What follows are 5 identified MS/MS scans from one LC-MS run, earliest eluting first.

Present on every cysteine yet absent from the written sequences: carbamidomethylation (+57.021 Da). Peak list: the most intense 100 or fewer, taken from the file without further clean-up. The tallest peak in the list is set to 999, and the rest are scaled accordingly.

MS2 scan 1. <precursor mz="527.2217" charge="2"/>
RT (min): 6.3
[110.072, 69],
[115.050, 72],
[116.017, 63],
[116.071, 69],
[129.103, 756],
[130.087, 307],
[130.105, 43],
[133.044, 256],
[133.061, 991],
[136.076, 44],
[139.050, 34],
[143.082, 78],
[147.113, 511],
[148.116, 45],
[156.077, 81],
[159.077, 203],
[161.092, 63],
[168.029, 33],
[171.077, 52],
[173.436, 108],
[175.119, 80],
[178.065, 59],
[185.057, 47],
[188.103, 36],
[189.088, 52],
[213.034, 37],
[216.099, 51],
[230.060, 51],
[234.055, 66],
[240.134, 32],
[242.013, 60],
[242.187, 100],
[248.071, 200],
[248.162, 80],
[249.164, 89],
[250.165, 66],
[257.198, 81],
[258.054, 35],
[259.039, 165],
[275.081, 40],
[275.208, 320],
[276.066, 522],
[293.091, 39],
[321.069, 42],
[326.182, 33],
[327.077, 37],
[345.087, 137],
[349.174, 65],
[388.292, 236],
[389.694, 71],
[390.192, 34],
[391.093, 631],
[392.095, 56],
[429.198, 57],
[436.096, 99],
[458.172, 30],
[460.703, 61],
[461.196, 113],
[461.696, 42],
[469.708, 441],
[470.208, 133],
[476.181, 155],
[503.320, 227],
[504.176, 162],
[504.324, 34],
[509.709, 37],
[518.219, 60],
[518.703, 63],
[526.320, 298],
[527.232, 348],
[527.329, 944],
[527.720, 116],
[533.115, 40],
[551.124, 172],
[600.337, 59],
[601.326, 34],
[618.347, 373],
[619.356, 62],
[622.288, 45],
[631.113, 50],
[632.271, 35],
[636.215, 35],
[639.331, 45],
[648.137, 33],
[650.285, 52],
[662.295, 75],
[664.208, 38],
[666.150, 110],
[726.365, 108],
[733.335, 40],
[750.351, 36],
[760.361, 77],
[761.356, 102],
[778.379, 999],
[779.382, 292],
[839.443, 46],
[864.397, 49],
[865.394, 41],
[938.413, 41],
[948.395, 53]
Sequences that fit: {"DCCDDLKK": 0.99}
Modifications: only the fixed ones
Assigned peaks: 129.103: y1-18, 130.087: y1-17, 130.105: y1-18 13C, 133.044: imm C(cam), 147.113: y1, 148.116: y1 13C, 242.187: LK internal, 248.071: a2, 257.198: y2-18, 258.054: b2-18, 275.208: y2, 276.066: b2, 321.069: CC internal, 388.292: y3, 389.694: y6(2+), 390.192: y6(2+) 13C, 391.093: CDD internal, 392.095: CDD internal 13C, 436.096: b3, 460.703: y7-18(2+), 461.196: y7-17(2+), 461.696: y7-17(2+) 13C, 469.708: y7(2+), 470.208: y7(2+) 13C, 503.320: y4, 504.176: CDDL internal, 504.324: y4 13C, 518.219: parent-18(2+), 518.703: parent-17(2+), 533.115: b4-18, 551.124: b4, 600.337: y5-18, 601.326: y5-17, 618.347: y5, 619.356: y5 13C, 648.137: b5-18, 666.150: b5, 760.361: y6-18, 761.356: y6-17, 778.379: y6, 779.382: y6 13C, 938.413: y7

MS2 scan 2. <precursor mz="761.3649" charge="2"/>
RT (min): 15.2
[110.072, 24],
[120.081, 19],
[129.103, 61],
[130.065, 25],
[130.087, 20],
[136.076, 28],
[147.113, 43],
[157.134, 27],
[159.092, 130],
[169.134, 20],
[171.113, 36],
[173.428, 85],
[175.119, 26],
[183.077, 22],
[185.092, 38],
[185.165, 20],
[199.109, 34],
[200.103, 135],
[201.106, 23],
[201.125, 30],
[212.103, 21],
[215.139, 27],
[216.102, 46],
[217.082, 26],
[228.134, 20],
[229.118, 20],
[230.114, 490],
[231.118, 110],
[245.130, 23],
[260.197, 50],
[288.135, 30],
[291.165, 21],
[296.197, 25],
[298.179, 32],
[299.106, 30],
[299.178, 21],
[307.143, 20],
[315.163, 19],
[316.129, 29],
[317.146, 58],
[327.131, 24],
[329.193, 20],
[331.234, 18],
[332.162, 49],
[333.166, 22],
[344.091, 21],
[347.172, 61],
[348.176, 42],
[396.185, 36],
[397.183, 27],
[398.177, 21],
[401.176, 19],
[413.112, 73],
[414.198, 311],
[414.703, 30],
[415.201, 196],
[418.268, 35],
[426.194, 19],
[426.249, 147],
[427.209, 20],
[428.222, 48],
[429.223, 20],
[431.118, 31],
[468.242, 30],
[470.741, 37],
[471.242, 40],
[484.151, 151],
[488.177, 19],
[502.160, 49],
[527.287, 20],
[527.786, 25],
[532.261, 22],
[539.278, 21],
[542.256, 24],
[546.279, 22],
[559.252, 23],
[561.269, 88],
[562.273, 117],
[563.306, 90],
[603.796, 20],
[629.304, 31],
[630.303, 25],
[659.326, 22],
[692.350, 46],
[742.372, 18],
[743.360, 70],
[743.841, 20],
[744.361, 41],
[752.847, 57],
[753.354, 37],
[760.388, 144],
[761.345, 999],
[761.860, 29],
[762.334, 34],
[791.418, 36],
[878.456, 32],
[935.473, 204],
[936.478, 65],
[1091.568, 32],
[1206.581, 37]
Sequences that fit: {"WEDGVGSVEHPGPR": 0.90}
Modifications: none
Assigned peaks: 110.072: imm H, 159.092: imm W, 175.119: y1, 288.135: a2, 316.129: b2, 329.193: y3, 426.249: y4, 468.242: y9(2+), 488.177: b4, 546.279: y11(2+), 563.306: y5, 603.796: y12(2+), 659.326: y13-18(2+), 692.350: y6, 752.847: parent-17(2+), 753.354: parent-17(2+) 13C, 791.418: y7, 878.456: y8, 935.473: y9, 936.478: y9 13C, 1091.568: y11, 1206.581: y12

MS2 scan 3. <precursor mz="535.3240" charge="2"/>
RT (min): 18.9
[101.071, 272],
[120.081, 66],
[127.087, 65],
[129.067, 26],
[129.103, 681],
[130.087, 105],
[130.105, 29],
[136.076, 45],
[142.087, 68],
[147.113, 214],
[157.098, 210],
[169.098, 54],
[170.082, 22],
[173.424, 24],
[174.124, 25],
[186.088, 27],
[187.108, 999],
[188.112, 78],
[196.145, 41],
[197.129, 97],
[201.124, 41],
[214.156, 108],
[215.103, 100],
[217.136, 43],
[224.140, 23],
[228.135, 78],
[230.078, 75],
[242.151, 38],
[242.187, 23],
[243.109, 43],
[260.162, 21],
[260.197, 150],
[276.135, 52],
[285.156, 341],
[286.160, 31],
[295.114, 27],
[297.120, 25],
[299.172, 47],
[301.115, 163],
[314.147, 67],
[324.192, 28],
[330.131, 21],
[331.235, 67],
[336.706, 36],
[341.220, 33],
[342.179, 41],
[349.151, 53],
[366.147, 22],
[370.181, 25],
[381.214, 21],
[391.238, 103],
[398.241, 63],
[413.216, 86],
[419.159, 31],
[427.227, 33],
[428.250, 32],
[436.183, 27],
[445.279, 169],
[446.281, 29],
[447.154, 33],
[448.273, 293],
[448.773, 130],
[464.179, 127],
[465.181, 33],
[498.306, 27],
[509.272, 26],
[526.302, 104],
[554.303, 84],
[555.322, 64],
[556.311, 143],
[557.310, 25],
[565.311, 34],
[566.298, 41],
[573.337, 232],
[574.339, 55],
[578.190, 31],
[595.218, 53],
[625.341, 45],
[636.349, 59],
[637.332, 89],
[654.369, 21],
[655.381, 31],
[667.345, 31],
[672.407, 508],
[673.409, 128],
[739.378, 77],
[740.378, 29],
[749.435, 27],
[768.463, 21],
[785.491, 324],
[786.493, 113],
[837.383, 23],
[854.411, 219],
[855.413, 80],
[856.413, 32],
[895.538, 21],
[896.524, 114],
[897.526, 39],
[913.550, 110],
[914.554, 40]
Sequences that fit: {"GVQIVQNALK": 0.99}
Modifications: none
Assigned peaks: 101.071: imm Q, 129.103: a2, 130.087: y1-17, 130.105: a2 13C, 147.113: y1, 157.098: b2, 186.088: NA internal, 214.156: QI-28 internal, 228.135: VQ internal, 242.151: QI internal, 242.187: y2-18, 243.109: QN internal, 260.197: y2, 285.156: b3, 286.160: b3 13C, 299.172: NAL internal, 314.147: QNA internal, 331.235: y3, 336.706: y6(2+), 341.220: VQI internal, 342.179: VQN internal, 381.214: b4-17, 398.241: b4, 413.216: VQNA internal, 428.250: y4-17, 445.279: y4, 446.281: y4 13C, 556.311: y5-17, 557.310: y5-17 13C, 573.337: y5, 574.339: y5 13C, 655.381: y6-17, 672.407: y6, 673.409: y6 13C, 768.463: y7-17, 785.491: y7, 786.493: y7 13C, 896.524: y8-17, 897.526: y8-17 13C, 913.550: y8, 914.554: y8 13C

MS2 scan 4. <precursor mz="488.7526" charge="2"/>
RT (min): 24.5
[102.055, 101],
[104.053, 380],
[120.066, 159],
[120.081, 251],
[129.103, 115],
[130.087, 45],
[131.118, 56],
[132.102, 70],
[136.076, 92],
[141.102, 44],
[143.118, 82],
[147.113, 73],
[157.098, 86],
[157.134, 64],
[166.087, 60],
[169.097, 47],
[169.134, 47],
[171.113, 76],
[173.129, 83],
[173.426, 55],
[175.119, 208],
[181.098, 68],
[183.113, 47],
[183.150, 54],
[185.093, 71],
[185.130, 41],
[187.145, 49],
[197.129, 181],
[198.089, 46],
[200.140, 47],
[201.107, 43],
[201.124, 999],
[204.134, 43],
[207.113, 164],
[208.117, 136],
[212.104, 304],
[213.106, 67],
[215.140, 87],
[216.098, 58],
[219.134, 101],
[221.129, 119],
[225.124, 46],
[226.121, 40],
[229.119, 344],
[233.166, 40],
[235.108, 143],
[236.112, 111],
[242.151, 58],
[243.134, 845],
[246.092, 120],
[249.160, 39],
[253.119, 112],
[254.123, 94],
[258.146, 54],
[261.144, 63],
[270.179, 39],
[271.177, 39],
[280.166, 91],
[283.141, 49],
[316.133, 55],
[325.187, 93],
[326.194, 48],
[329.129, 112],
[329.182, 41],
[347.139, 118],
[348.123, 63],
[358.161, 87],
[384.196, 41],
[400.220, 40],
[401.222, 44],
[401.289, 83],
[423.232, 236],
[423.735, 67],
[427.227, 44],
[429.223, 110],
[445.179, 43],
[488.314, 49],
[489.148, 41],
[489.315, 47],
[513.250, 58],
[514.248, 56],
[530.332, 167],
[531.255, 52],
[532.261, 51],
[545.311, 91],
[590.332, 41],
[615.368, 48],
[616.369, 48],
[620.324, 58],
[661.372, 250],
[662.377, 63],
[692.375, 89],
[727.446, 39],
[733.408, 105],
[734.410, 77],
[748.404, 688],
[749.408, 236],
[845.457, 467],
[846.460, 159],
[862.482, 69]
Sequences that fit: {"MPSMEILR": 0.99}
Modifications: none
Assigned peaks: 102.055: imm E, 104.053: imm M, 175.119: y1, 201.107: a2, 271.177: y2-17, 316.133: b3, 348.123: SME internal, 401.289: y3, 423.232: y7(2+), 423.735: y7(2+) 13C, 445.179: PSME internal, 530.332: y4, 661.372: y5, 662.377: y5 13C, 748.404: y6, 749.408: y6 13C, 845.457: y7, 846.460: y7 13C

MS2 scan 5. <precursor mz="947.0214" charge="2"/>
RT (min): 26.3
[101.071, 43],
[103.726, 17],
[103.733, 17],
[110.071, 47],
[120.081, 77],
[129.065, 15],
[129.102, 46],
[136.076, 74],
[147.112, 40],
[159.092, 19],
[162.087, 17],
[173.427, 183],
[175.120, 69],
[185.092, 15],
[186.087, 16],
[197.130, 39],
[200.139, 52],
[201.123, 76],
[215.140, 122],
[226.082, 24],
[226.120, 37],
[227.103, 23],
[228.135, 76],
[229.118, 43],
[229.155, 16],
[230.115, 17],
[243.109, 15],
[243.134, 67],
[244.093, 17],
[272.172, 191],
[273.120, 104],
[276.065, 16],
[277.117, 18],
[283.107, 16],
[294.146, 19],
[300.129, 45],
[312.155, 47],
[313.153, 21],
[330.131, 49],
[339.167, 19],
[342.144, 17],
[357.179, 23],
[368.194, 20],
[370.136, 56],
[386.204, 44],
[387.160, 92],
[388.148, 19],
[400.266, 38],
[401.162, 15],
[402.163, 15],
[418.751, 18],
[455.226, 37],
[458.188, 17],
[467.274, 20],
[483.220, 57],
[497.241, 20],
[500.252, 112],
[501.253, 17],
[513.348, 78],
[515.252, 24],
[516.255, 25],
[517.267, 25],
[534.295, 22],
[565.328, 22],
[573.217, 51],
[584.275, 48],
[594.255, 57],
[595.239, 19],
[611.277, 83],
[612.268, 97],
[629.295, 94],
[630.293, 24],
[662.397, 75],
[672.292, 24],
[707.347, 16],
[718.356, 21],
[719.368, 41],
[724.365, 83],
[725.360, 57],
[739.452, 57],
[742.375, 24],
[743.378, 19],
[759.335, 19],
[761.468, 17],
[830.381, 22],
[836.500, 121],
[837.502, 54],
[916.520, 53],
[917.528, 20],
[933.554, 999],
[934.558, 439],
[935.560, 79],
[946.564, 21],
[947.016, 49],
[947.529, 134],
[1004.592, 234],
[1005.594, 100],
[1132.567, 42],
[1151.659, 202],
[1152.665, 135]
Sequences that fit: {"EISGQNIFAPPPEIKPR": 0.99}
Modifications: none
Assigned peaks: 101.071: imm Q, 120.081: imm F, 175.120: y1, 186.087: GQ internal, 200.139: NI-28 internal, 201.123: IS internal, 215.140: a2, 227.103: PE internal, 228.135: NI internal, 243.109: QN internal, 243.134: b2, 272.172: y2, 273.120: SGQ internal, 300.129: GQN internal, 312.155: b3-18, 386.204: ISGQ internal, 400.266: y3, 467.274: y8(2+), 497.241: b5-18, 513.348: y4, 515.252: b5, 534.295: PPPEI internal, 611.277: b6-18, 612.268: b6-17, 629.295: b6, 630.293: b6 13C, 724.365: b7-18, 739.452: y6, 742.375: b7, 743.378: b7 13C, 836.500: y7, 837.502: y7 13C, 916.520: y8-17, 917.528: y8-17 13C, 933.554: y8, 934.558: y8 13C, 935.560: y8 13C2, 947.016: parent(2+), 1004.592: y9, 1005.594: y9 13C, 1151.659: y10, 1152.665: y10 13C

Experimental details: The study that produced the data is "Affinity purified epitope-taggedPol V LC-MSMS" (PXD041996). Sample organism: Arabidopsis thaliana. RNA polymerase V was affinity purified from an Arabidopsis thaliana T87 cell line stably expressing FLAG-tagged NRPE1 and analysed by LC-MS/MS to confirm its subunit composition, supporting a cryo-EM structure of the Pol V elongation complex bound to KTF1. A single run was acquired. Experimental condition: strain: T87 cell line; material: cultured cells; genotype: stably expressing 3xFLAG-10xHis-NRPE1 and GFP; extract: anti-FLAG affinity purified Pol V complex; medium: JPL3 medium. The peptides come from proteins digested with trypsin. Peptides were fragmented with HCD and the spectra were recorded on Q Exactive.